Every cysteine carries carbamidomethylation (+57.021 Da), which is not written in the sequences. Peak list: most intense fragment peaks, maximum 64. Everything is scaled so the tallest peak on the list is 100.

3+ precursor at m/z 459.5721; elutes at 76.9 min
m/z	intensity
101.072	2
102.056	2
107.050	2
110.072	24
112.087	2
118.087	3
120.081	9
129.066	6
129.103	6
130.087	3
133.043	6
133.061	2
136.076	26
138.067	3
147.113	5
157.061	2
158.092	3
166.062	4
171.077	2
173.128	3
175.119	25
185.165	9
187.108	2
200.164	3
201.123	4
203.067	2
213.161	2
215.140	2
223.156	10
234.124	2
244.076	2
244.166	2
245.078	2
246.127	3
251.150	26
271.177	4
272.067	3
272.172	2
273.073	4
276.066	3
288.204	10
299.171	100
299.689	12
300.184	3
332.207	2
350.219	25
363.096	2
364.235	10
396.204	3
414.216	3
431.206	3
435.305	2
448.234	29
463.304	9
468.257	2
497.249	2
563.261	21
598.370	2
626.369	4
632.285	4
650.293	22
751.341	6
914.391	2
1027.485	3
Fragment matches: Imm-H 110.072, Imm-R-NH3 112.087, Imm-C(cam) 133.043, Imm-Y 136.076, y1-NH3 158.092, y1 175.119, a2 185.165, internal-SD 203.067, b2 213.161, internal-LH-CO 223.156, internal-LH 251.150, y2-NH3 271.177, internal-DC 276.066, y2 288.204, b3-H2O 332.207, b3 350.219, internal-SDC 363.096, internal-LHL 364.235, internal-HLY 414.216, y3-NH3 431.206, a4 435.305, y3 448.234, b4 463.304, y4 563.261, a5 598.370, b5 626.369, y5-H2O 632.285, y5 650.293, y6 751.341, y8 1027.485
Candidates:
* VLHLYTSDCLR: high
Theoretical neutral mass: 1375.6918 Da
Bond coverage: 9 of 10
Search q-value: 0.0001
Taxon: Caenorhabditis elegans
Precursor neutral mass: 1375.694 Da
Stretches of unproven order: V1-L2

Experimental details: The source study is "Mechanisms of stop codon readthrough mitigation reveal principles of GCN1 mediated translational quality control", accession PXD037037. Organisms in this study: Caenorhabditis elegans and Homo sapiens. Digested with trypsin. Note that the data were acquired on Q Exactive HF with HCD fragmentation.